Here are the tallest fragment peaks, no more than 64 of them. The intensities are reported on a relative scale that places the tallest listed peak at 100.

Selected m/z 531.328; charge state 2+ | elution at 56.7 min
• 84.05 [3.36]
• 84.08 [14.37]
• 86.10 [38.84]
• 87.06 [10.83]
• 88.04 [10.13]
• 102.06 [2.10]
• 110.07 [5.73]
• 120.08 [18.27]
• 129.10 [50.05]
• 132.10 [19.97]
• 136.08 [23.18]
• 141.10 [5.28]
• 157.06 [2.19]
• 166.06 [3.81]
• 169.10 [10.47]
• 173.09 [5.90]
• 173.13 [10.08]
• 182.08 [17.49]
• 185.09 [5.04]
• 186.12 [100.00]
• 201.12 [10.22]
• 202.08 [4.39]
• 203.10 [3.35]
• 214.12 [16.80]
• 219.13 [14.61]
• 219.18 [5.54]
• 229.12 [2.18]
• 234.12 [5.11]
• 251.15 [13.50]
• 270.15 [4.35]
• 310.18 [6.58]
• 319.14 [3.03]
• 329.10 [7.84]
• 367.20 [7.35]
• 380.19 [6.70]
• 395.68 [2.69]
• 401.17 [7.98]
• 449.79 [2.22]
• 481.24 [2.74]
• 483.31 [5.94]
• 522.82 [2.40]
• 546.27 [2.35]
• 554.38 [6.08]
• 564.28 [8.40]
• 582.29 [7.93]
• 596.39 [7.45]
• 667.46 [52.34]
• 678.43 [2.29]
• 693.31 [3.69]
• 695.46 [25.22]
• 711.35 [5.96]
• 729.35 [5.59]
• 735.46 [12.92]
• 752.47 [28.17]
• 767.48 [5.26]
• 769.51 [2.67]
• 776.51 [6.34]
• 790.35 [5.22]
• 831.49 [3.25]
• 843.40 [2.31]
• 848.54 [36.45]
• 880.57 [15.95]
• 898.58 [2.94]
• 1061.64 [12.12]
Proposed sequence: NVIRLVGKY
Confidence in the match: 0.99
Not ruled out: none found
PTMs: none | Chemical formula: C49H84N14O12 | Monoisotopic mass: 1060.6393 Da | Share of listed intensity explained: 58% | Taxon: Homo sapiens | Precursor neutral mass: 1060.641 Da | Stretches of unproven order: N1-V2
Labelled peaks: 186.12 = a2; 667.46 = a6; 86.10 = immonium L/I; 848.54 = y7; 752.47 = b7; 695.46 = b6; 136.08 = immonium Y; 182.08 = y1; 214.12 = b2; 880.57 = b8; 84.08 = immonium K-NH3; 735.46 = y6; 1061.64 = p; 87.06 = a1; 596.39 = b5; 367.20 = y3; 310.18 = y2; 483.31 = b4; 522.82 = p-NH3++; 678.43 = b6-NH3

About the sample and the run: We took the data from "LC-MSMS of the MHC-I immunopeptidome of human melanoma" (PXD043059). The origin of the sample is Homo sapiens. Tissue or cell lysis in CHAPS buffer, MHC I immunoprecipitation with W6/32 antibody beads, acid elution, C18 stage-tip peptide isolation; nanoLC-MS/MS on Orbitrap (Q Exactive HF / HF-X), positive mode, data-dependent acquisition. Conditions of this sample: extract: MHC class I immunoprecipitated peptides. Undigested sample; no protease applied.